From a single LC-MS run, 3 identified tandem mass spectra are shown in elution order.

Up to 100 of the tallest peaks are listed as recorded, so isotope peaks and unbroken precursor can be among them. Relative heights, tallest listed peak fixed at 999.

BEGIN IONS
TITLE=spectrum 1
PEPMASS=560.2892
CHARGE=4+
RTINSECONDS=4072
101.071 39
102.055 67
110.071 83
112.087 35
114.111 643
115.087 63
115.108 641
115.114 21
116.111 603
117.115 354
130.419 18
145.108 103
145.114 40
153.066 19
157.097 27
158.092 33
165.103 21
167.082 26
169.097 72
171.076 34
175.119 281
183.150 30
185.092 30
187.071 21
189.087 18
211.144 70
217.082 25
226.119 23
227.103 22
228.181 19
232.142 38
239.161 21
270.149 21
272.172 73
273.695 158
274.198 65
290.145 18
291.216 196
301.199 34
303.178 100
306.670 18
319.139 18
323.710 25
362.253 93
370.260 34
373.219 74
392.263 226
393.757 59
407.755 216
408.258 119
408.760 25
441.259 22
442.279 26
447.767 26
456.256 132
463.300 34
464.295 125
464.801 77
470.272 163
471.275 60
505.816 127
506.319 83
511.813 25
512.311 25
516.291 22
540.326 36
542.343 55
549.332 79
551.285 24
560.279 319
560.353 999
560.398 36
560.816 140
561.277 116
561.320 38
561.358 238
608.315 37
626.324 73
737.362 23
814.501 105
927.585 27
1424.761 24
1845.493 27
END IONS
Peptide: (itraq4)-AK(itraq4)GTPALTSEAAQSS(ph)PPTR (85%)
Assignments: 114.111 is tag reporter, 115.108 is tag reporter, 116.111 is tag reporter, 117.115 is tag reporter, 175.119 is y1, 407.755 is b6^2+, 470.272 is y4, 505.816 is b8-H2O^2+, 464.295 is b7^2+, 408.258 is b6^2+ 13C, 814.501 is b6, 145.108 is whole tag, 506.319 is b8-H2O^2+ 13C, 549.332 is b9-H2O^2+, 464.801 is b7^2+ 13C, 373.219 is y3, 626.324 is y6-H3PO4, 102.055 is imm. E, 471.275 is y4 13C, 101.071 is imm. Q, 112.087 is imm. R-NH3, 158.092 is y1-NH3, 927.585 is b7, 408.760 is b6^2+ 13C2, 323.710 is b4^2+, 270.149 is y5-H3PO4^2+, 115.114 is tag reporter, 319.139 is y5^2+

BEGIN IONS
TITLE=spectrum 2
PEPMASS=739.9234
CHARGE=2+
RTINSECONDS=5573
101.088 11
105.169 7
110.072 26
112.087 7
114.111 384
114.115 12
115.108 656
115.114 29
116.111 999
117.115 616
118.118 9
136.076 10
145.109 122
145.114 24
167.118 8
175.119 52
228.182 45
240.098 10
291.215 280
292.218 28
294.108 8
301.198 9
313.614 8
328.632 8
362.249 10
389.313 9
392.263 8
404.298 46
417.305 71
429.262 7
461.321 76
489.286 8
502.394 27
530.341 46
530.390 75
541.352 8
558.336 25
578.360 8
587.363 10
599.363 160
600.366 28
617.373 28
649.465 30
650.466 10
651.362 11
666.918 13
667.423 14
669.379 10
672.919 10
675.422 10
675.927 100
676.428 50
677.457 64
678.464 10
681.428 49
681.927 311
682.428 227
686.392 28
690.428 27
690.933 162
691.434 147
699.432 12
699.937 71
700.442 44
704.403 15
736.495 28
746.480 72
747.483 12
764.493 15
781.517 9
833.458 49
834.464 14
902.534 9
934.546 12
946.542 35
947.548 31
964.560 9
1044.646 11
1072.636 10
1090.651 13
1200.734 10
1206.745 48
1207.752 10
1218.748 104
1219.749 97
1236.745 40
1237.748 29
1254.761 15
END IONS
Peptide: (itraq4)-K(itraq4)LFSSS(ph)GLK(itraq4) (90%) / (itraq4)-K(itraq4)LFSS(ph)SGLK(itraq4) (5%)
Assignments, assuming the first: 116.111 is tag reporter, 115.108 is tag reporter, 117.115 is tag reporter, 114.111 is tag reporter, 291.215 is y1, 690.933 is parent-H3PO4^2+, 691.434 is parent-H3PO4^2+ 13C, 145.109 is whole tag, 461.321 is y3, 530.390 is b2, 746.480 is b4-H2O, 417.305 is b1, 677.457 is b3, 530.341 is y4-H3PO4, 404.298 is y2, 649.465 is a3, 115.114 is tag reporter, 736.495 is a4, 292.218 is y1 13C, 617.373 is y5-H3PO4, 502.394 is a2, 764.493 is b4, 704.403 is y6-H3PO4, 1090.651 is b8-H3PO4, 747.483 is b4-H2O 13C, 114.115 is tag reporter, 678.464 is b3 13C, 650.466 is a3 13C, 118.118 is tag reporter 13C, 964.560 is y8-H3PO4, 389.313 is a1, 489.286 is b7-H3PO4^2+

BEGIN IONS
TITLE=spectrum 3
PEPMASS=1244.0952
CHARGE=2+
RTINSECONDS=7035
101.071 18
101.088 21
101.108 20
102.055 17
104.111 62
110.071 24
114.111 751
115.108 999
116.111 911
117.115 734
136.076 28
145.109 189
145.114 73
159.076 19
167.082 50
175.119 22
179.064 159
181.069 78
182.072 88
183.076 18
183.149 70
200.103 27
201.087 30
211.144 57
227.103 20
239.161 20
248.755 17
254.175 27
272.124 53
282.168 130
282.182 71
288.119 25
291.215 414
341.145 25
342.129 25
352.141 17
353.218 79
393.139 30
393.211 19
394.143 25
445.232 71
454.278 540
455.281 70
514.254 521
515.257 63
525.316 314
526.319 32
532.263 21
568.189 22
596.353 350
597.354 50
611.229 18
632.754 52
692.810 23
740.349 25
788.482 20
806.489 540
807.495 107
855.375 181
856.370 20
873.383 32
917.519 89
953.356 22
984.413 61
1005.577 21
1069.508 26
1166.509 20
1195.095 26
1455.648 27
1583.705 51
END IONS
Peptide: (itraq4)-HYS(ph)PEDELSAEAQPIAAYK(itraq4) (85%) / (itraq4)-HYSPEDELS(ph)AEAQPIAAYK(itraq4) (10%)
Assignments, assuming the first: 115.108 is tag reporter, 116.111 is tag reporter, 114.111 is tag reporter, 117.115 is tag reporter, 454.278 is y2, 806.489 is y6, 514.254 is b3-H3PO4, 291.215 is y1, 596.353 is y4, 525.316 is y3, 145.109 is whole tag, 855.375 is b6-H3PO4, 282.168 is b1, 807.495 is y6 13C, 917.519 is y7-NH3, 353.218 is internal PIAA, 445.232 is b2, 282.182 is internal PIA, 455.281 is y2 13C, 183.149 is internal PI-CO, 515.257 is b3-H3PO4 13C, 984.413 is b7-H3PO4, 211.144 is internal PI, 272.124 is internal AEA, 632.754 is b9-H2O^2+, 1583.705 is b13-H3PO4, 597.354 is y4 13C, 526.319 is y3 13C, 201.087 is internal AE, 136.076 is imm. Y, 254.175 is a1, 1455.648 is b12-H3PO4, 200.103 is internal AQ, 1195.095 is parent-H3PO4^2+, 740.349 is b5-H3PO4, 288.119 is internal SAE, 342.129 is internal PED, 110.071 is imm. H, 692.810 is b11-H3PO4^2+, 953.356 is b6, 1005.577 is y8, 227.103 is internal PE, 159.076 is internal SA, 183.076 is internal AE-H2O, 101.071 is imm. Q, 102.055 is imm. E

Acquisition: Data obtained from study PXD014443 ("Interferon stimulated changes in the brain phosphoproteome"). Sample source (organism): Mus musculus. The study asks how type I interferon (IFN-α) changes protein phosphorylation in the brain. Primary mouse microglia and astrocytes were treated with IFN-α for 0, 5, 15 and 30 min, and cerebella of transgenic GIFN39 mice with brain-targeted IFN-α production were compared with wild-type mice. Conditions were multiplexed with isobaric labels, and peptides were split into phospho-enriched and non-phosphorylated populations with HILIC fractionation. Experimental condition: material: primary astrocytes; extract: singly phosphorylated peptides; fraction: 2. The proteins had been digested by trypsin. Recorded on Q Exactive.